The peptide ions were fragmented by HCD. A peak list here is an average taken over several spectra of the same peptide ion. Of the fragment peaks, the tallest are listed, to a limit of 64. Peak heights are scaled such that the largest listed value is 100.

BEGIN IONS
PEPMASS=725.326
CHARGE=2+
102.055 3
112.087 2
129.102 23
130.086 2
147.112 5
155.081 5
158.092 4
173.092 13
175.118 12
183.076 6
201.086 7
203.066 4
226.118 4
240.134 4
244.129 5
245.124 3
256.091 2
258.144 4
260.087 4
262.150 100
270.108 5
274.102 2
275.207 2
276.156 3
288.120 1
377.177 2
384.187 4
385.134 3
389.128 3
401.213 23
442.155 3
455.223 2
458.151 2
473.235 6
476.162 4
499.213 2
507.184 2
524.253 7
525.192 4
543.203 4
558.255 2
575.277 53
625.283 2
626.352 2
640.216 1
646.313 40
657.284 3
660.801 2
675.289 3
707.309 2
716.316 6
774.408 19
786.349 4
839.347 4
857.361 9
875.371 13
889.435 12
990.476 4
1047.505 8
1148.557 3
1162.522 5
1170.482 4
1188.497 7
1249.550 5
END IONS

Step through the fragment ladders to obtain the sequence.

With a charge of 2+, the precursor at m/z 725.326 amounts to 1448.637 Da as a neutral molecule.

Starting from water plus a proton (19.018), the y series reads from the C-terminus:
y1 175.118: +156.100 = R
y2 262.150: +87.032 = S
y3 377.177: +115.027 = D
y5 575.277: +198.100 = perhaps P + T (order unknown)
y6 646.313: +71.036 = A
y7 774.408: +128.095 = K
y8 889.435: +115.027 = D
y9 990.476: +101.041 = T
y10 1047.505: +57.029 = G
y11 1162.522: +115.017 = D
y12 1249.550: +87.028 = S
Gap between the last y ion and the whole peptide (MH+): 200.09 = perhaps A + E (order unknown)

b ladder (N-terminus first), start = proton (1.007):
b2 201.086: +200.079 = perhaps A + E, or C + P (order unknown)
b3 288.120: +87.034 = S
b(n) 875.371: +587.251 = a gap, left open
b(n) 1188.497: +313.126 = a gap, left open
From: last b ion; to: whole peptide (MH+ - H2O); difference: 243.14 = perhaps D + K, or R + S (order unknown)

Partial sequence: (200.079 Da)SDGTDKA(198.100 Da)DSR.

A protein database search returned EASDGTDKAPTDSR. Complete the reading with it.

200.079: EA, 200.080 by calculation
198.100: PT, 198.100 by calculation
Calculated mass 1448.638 Da; observed 1448.637 Da.

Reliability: 99%
Identified fragments:
  102.06 a1
  112.09 immonium R-NH3
  158.09 y1-NH3
  173.09 a2
  175.12 y1
  183.08 b2-H2O
  201.09 b2
  203.07 internal SD
  244.13 internal DK
  245.12 y2-NH3
  256.09 internal ASD-H2O
  260.09 internal SDG
  262.15 y2
  270.11 b3-H2O
  274.10 internal ASD
  288.12 b3
  377.18 y3
  385.13 b4-H2O
  389.13 internal DGTD
  442.16 b5-H2O
  524.25 y10(2+)
  543.20 b6-H2O
  558.26 y5-NH3
  575.28 y5
  625.28 y12(2+)
  646.31 y6
  660.80 y13(2+)
  716.32 p-H2O(2+)
  774.41 y7
  857.36 b9-H2O
  875.37 b9
  889.44 y8
  990.48 y9
  1047.51 y10
  1162.52 y11
  1170.48 b12-H2O
  1188.50 b12
  1249.55 y12